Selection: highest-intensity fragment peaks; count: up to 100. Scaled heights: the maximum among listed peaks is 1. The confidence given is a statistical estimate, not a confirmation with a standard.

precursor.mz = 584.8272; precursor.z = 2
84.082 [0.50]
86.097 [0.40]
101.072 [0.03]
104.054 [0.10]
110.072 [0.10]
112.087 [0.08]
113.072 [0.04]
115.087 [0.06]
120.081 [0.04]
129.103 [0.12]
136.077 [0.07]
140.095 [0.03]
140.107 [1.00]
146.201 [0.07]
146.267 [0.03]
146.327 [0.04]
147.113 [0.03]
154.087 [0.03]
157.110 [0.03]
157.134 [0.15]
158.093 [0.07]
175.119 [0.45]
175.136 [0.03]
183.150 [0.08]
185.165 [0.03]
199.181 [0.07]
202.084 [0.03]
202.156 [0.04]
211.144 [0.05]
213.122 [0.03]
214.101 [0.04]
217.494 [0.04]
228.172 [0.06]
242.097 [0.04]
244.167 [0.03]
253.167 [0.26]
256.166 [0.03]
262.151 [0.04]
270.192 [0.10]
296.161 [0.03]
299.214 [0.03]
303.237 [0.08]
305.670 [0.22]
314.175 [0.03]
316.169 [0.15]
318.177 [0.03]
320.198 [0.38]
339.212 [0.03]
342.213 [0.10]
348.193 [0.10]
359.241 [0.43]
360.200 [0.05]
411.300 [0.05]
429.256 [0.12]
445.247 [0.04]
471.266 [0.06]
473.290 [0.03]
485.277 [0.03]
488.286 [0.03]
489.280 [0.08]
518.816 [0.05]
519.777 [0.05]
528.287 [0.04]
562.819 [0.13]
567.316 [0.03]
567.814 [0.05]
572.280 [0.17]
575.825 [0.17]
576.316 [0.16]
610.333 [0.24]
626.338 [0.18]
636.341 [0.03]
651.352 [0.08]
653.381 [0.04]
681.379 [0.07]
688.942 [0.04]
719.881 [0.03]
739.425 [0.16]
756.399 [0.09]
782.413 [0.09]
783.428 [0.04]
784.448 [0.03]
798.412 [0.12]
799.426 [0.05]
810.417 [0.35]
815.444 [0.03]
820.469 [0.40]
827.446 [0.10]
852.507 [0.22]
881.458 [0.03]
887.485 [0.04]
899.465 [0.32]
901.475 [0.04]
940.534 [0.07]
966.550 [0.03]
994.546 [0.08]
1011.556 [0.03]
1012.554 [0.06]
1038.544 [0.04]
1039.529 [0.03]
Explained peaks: y1 = 175.119; y2 = 359.241; imm L/I = 86.097; b6 = 810.417; y6 = 899.465; b2-NH3 = 253.167; parent-H2O^2 = 575.825; parent-NH3^2 = 576.316; y5 = 798.412; b2 = 270.192; y2-NH3 = 342.213; b7 = 994.546; imm R-NH3 = 112.087; y4 = 651.352; imm Y = 136.077; b5 = 681.379; y1-NH3 = 158.093; y7-NH3^2 = 519.777; a5 = 653.381; y7^2 = 528.287; imm F = 120.081; y7-NH3 = 1038.544; y3 = 488.286; y6-H2O = 881.458; y1-H2O = 157.110; a7 = 966.550
Putative peptide: LRTFYEK[+56.0262]R, 90%
Modified residues: propionylation on K7; Chemical formula: C54H85N15O14; Calculated monoisotopic mass: 1167.6400 Da; Error: -0.2 ppm; Explained intensity: 35%; Bond coverage: 7 of 7; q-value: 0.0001; Protein: Small ribosomal subunit protein eS6 (RPS6, P62753); Order taken from the database: none

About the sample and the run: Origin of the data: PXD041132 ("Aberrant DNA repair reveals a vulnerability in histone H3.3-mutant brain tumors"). The biological material was derived from Homo sapiens. Conditions of this sample: strain: U2OS; material: cells (histone gel bands from total extract). Digestion protease: trypsin. Instrument: Q Exactive HF, HCD.